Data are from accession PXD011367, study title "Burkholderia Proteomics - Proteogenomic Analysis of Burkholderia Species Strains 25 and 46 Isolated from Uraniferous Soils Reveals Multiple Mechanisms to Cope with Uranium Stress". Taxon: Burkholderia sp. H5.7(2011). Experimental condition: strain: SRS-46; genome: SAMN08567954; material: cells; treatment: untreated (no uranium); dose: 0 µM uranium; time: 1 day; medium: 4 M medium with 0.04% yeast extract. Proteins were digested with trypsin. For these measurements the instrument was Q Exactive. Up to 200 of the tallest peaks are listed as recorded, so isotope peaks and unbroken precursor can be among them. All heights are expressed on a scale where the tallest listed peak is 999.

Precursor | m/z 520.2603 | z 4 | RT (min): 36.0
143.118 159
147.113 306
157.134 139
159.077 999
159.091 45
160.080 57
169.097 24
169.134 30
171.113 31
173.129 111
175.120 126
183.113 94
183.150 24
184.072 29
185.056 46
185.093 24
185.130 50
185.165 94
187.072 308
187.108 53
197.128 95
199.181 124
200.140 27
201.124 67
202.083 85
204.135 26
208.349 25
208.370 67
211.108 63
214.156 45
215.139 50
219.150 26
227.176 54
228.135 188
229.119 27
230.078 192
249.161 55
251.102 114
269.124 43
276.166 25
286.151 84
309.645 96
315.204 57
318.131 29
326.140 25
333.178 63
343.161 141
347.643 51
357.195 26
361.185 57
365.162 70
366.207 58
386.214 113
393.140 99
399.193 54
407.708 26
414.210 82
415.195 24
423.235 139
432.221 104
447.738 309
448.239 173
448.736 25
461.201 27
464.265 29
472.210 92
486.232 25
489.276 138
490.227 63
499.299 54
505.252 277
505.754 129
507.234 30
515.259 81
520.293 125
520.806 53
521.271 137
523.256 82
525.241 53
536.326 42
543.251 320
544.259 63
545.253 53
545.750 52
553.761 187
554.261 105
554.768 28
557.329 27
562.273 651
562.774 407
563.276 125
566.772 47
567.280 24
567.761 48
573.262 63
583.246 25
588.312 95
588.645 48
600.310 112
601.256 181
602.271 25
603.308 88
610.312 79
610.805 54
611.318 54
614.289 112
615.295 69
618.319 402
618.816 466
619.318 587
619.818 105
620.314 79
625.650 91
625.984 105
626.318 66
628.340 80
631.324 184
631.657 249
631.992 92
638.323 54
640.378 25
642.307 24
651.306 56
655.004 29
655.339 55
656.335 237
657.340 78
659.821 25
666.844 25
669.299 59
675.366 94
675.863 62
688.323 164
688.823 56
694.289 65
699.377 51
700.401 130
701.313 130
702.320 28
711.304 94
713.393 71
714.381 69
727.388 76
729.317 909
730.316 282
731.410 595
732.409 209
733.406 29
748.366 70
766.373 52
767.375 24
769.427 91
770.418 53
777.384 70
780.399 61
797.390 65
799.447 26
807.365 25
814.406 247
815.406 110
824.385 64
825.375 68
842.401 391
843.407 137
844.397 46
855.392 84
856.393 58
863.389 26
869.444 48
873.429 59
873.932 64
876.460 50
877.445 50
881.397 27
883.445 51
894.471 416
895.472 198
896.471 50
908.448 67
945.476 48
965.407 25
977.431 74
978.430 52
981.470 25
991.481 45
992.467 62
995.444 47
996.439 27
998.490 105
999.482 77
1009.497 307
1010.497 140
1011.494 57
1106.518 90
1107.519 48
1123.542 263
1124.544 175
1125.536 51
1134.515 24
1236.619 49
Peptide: DAEREQILNDYLERGEK
Chance of being right: 99%
Other candidates: none in contention
PTMs: none; Theoretical neutral mass: 2077.0076 Da; Share of listed intensity explained: 65%; Precursor neutral mass: 2077.012 Da
Ion assignments: 147.113 [y_1] | 159.077 [a_2] | 160.080 [a_2 iso1] | 187.072 [b_2] | 199.181 [internal IL-CO] | 200.140 [internal LN-CO] | 202.083 [internal ND-CO] | 227.176 [internal IL] | 228.135 [internal LN] | 230.078 [internal ND] | 286.151 [internal ER] | 333.178 [y_3] | 343.161 [internal LND] | 365.162 [b_6(2+)] | 366.207 [y_6(2+)] | 393.140 [internal NDY] | 414.210 [internal REQ] | 415.195 [internal ERE] | 447.738 [y_7(2+)] | 448.239 [y_7(2+) iso1] | 448.736 [y_7(2+) iso2] | 486.232 [internal AERE] | 489.276 [y_4] | 505.252 [y_8(2+)] | 505.754 [y_8(2+) iso1] | 543.251 [internal EREQ] | 544.259 [internal EREQ iso1] | 553.761 [y_9-NH3(2+)] | 554.261 [y_9-NH3(2+) iso1] | 562.273 [y_9(2+)] | 562.774 [y_9(2+) iso1] | 563.276 [y_9(2+) iso2] | 573.262 [a_5] | 583.246 [b_5-H2O] | 588.312 [y_14(3+)] | 588.645 [y_14(3+) iso1] | 600.310 [y_5-H2O] | 601.256 [b_5] | 618.319 [y_5] | 618.816 [y_10(2+)] | 619.318 [y_10(2+) iso1] | 619.818 [y_10(2+) iso2] | 631.324 [y_15(3+)] | 631.657 [y_15(3+) iso1] | 631.992 [y_15(3+) iso2] | 655.004 [y_16(3+)] | 655.339 [y_16(3+) iso1] | 666.844 [y_11-NH3(2+)] | 711.304 [b_6-H2O] | 713.393 [y_6-H2O] | 714.381 [y_6-NH3] | 729.317 [b_6] | 730.316 [b_6 iso1] | 731.410 [y_6] | 732.409 [y_6 iso1] | 733.406 [y_6 iso2] | 814.406 [a_7] | 815.406 [a_7 iso1] | 824.385 [b_7-H2O] | 825.375 [b_7-NH3] | 842.401 [b_7] | 843.407 [b_7 iso1] | 873.429 [b_14(2+)] | 873.932 [b_14(2+) iso1] | 876.460 [y_7-H2O] | 877.445 [y_7-NH3] | 894.471 [y_7] | 895.472 [y_7 iso1] | 896.471 [y_7 iso2] | 991.481 [y_8-H2O] | 992.467 [y_8-NH3] | 1009.497 [y_8] | 1010.497 [y_8 iso1] | 1011.494 [y_8 iso2] | 1106.518 [y_9-NH3] | 1107.519 [y_9-NH3 iso1] | 1123.542 [y_9] | 1124.544 [y_9 iso1] | 1236.619 [y_10]